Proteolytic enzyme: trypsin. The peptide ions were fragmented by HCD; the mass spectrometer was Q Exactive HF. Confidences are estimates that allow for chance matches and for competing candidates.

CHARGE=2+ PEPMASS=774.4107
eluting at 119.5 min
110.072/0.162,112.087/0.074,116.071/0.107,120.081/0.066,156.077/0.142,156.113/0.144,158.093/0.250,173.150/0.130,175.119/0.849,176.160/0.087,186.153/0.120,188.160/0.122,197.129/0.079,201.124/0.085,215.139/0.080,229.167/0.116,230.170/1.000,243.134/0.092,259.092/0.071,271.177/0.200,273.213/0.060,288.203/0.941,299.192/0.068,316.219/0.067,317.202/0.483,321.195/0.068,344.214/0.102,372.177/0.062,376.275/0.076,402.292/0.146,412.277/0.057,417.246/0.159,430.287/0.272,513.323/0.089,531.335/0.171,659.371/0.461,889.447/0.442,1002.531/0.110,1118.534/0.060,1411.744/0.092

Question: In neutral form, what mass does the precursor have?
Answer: 1546.807 Da, the result of (m/z minus 1.00728) times 2.

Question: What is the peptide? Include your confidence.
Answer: [TMT6plex]-SLTQDDLEEIR
Estimated confidence: confident, 99%

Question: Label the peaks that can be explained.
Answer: 175.119: y1, 288.203: y2, 417.246: y3, 659.371: y5, 1118.534: y9, 317.202: b1, 430.287: b2, 531.335: b3, 889.447: b6, 1002.531: b7, 158.093: y1-NH3, 271.177: y2-NH3, 412.277: b2-H2O, 513.323: b3-H2O, 402.292: a2, 197.129: int(LT-H2O), 215.139: int(LT), 243.134: int(LE), 259.092: int(EE), 372.177: int(LEE), 112.087: R-NH3 immonium, 230.170: intact tag

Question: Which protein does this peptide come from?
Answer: EF-hand domain-containing protein (EHUX00137_LOCUS29195, A0A7S3SYH0), residues 32 to 42 (other genes whose proteins hold it: 2).

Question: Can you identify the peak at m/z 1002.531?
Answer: The ion at m/z 1002.531 is b7, corresponding to the first 7 residues (SLTQDDL), charge 1+.

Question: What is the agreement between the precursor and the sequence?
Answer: Calculated m/z: 774.4094; error: +1.7 ppm.

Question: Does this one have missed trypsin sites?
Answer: None were missed.